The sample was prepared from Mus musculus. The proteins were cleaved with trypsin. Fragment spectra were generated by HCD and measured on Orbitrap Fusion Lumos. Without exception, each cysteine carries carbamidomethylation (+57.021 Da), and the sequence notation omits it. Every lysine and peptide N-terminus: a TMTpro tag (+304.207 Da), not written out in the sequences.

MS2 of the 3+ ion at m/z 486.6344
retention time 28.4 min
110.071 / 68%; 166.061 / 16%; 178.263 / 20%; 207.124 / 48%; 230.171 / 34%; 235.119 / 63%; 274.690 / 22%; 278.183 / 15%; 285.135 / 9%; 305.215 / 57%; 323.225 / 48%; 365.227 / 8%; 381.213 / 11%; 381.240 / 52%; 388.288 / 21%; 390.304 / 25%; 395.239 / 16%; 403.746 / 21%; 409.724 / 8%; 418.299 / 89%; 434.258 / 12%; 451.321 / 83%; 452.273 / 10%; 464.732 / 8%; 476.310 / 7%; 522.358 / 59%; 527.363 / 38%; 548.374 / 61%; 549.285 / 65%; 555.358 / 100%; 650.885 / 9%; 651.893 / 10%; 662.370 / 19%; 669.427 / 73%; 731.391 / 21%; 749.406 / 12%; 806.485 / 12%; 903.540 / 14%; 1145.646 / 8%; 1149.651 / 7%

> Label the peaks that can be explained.
  110.071 H immonium
  207.124 internal HP-CO
  235.119 internal HP
  278.183 b2(2+)
  285.135 internal HF
  305.215 intact tag
  390.304 a1
  395.239 b4(2+)
  403.746 y4(2+)
  418.299 b1
  451.321 y1
  452.273 y5(2+)
  522.358 y2
  527.363 a2
  555.358 b2
  669.427 y3
  806.485 y4
  903.540 y5

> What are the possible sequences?
LHPHFAK, probability 99%

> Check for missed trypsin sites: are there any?
It has none.

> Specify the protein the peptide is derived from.
Hexokinase-2 (Hk2, O08528), residues 867 to 873.

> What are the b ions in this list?
b1, b2 and b4.

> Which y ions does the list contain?
y1, y2, y3, y4 and y5.